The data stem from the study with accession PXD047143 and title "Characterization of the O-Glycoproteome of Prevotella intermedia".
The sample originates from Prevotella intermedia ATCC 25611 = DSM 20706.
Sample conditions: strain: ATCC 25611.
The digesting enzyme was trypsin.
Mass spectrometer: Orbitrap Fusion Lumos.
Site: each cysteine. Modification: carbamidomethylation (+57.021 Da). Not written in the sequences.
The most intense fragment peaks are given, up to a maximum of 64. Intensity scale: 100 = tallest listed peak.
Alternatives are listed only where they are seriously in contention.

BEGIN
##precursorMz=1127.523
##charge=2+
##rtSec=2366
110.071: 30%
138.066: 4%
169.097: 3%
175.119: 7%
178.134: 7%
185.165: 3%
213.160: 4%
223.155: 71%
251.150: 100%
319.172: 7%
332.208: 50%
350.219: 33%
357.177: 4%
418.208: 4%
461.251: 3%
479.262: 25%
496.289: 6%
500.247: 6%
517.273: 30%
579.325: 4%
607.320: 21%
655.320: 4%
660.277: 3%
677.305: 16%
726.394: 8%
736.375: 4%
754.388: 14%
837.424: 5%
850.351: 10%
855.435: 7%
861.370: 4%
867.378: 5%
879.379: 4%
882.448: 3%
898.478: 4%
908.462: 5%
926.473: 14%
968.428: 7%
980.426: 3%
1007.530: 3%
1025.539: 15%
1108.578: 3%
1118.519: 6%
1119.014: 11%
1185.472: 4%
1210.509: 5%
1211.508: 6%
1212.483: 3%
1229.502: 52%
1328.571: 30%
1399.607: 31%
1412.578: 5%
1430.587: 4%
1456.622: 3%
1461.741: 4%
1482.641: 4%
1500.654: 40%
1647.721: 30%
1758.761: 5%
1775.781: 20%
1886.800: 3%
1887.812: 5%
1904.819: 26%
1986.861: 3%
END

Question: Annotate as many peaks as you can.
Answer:
y1	175.119
y3	319.172
y5	517.273
y6	677.305
y7	867.378
y8	968.428
y10	1229.502
y11	1328.571
y12	1399.607
y13	1500.654
y14	1647.721
y15	1775.781
y16	1904.819
b2	251.150
b3	350.219
b4	479.262
b5	607.320
b6	754.388
b7	855.435
b8	926.473
b9	1025.539
y5-NH3	500.247
y6-NH3	660.277
y7-NH3	850.351
y10-NH3	1212.483
y13-H2O	1482.641
y15-NH3	1758.761
y16-H2O	1886.800
y16-NH3	1887.812
y17-NH3	1986.861
b3-H2O	332.208
b4-H2O	461.251
b6-H2O	736.375
b7-H2O	837.424
b8-H2O	908.462
b9-H2O	1007.530
b10-H2O	1108.578
a2	223.155
a5	579.325
a6	726.394
a8	898.478
parent-H2O(2+)	1118.519
parent-NH3(2+)	1119.014
internal-LV-CO	185.165
internal-LV	213.160
internal-VEQ	357.177
immonium H	110.071

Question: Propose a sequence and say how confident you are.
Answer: HLVEQFTAVTCTW(+3.99)CPTGSR (fairly confident)